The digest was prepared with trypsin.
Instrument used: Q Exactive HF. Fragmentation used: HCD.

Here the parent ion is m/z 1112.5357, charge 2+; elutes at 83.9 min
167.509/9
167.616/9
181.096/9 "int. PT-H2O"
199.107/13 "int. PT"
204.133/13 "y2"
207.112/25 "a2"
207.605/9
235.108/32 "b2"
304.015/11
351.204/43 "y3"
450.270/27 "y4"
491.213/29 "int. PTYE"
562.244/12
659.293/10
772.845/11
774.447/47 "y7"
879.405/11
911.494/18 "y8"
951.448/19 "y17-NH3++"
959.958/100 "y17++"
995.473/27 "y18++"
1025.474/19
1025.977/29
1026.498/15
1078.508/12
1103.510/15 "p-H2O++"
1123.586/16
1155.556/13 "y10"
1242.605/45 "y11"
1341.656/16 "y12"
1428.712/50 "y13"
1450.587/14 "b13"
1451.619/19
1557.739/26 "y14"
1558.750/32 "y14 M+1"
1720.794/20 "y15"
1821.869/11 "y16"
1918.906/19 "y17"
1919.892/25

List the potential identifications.
#1 SFAPTYESVSEDHPNIVFGK, confident

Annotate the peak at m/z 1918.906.
m/z 1918.906, ion y17, the last 17 residues (PTYESVSEDHPNIVFGK), charge 1+.